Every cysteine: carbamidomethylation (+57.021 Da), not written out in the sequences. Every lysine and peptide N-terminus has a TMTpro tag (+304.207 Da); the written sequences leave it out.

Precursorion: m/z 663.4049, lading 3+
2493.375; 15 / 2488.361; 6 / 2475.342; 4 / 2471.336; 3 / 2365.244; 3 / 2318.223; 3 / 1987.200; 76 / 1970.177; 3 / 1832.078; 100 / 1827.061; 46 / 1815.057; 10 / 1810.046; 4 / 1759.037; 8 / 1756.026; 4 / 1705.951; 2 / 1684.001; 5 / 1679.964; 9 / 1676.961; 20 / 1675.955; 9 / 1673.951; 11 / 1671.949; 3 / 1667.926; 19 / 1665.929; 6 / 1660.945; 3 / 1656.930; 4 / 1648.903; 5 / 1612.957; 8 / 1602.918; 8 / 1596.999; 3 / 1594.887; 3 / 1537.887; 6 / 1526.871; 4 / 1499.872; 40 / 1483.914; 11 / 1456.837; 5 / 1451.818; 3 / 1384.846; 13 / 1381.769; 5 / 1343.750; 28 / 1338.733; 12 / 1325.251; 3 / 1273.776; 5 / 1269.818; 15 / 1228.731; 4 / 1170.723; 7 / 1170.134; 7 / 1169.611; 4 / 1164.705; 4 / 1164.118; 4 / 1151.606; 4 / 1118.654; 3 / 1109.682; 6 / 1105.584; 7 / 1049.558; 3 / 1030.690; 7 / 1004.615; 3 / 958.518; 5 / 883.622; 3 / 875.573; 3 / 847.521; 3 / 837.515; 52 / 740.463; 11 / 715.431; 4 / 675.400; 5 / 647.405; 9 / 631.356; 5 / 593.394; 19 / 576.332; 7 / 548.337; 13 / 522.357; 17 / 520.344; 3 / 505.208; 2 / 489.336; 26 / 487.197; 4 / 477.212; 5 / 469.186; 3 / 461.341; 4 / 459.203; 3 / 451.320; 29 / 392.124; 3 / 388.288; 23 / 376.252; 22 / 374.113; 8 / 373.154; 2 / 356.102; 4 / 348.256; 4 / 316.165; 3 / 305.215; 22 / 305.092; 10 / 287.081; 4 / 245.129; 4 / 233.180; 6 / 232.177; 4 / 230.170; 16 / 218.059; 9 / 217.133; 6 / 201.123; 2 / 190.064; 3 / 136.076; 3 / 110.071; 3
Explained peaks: 451.320: y(1); 883.622: y(2); 1030.690: y(3); 1273.776: y(5); 1499.872: y(7); 1612.957: y(8); 376.252: b(1); 489.336: b(2); 715.431: b(4); 958.518: b(6); 1105.584: b(7); 1537.887: b(8); 348.256: a(1); 461.341: a(2); 305.215: cleaved tag
Proposed sequence: ALPENEFKK - firm
Chemical formula: C73[13C]21H153N15[15N]6O24
Calculated mass: 1987.1924 Da
Error: +0.2 ppm
Intensity explained: 19%
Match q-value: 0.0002
From protein: Potassium voltage-gated channel subfamily A member 4 (Kcna4, P15385)
Residues: 285-293
Neutral mass: 1987.193 Da

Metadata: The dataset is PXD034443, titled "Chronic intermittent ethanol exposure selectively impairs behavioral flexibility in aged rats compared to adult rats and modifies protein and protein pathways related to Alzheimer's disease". Origin (species): Rattus norvegicus. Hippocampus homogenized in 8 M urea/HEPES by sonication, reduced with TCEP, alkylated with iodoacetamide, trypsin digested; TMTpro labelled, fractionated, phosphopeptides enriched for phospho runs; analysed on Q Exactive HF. Experimental condition: material: hippocampus; time: young adult (8 weeks old at start); tmt mix: ethanol gavage and water gavage rats; fraction: 7. Protease: trypsin. Mass spectrometer used: Q Exactive HF.